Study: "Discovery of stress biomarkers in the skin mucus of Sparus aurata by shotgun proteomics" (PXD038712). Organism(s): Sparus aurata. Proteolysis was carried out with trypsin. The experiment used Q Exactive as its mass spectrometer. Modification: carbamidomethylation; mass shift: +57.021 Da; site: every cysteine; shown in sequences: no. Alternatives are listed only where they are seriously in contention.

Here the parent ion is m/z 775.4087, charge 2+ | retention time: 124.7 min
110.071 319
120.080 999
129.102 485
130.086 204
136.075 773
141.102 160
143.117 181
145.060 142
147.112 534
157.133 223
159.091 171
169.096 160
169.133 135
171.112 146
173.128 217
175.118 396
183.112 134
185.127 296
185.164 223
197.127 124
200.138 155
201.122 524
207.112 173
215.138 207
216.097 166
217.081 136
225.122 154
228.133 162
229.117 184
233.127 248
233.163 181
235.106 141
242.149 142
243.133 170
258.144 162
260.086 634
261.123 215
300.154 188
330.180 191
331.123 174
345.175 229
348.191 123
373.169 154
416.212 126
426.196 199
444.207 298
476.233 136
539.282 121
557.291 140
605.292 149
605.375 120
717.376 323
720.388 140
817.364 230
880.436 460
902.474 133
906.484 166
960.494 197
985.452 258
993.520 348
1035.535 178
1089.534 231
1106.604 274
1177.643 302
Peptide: SGDIALLYLQEAEK
Confidence: 99%
Mods: none | Formula: C69H112N16O24 | Calculated mass: 1548.8035 Da | Error: -0.4 ppm | Intensity explained: 41% | Bonds covered: 9 of 13 | From protein: Tetratricopeptide repeat protein 7B (TTC7B, A0A671XT75) | Location: 222-235 | Species: Sparus aurata
Ions assigned:
| m/z | ion |
|---|---|
| 129.102 | y1-H2O |
| 130.086 | y1-NH3 |
| 136.075 | immonium Y |
| 145.060 | b2 |
| 147.112 | y1 |
| 258.144 | y2-H2O |
| 260.086 | b3 |
| 300.154 | int. DIA |
| 345.175 | a4 |
| 373.169 | b4 |
| 416.212 | a5 |
| 426.196 | b5-H2O |
| 444.207 | b5 |
| 476.233 | y4 |
| 539.282 | b6-H2O |
| 557.291 | b6 |
| 717.376 | y6 |
| 880.436 | y7 |
| 993.520 | y8 |
| 1106.604 | y9 |
| 1177.643 | y10 |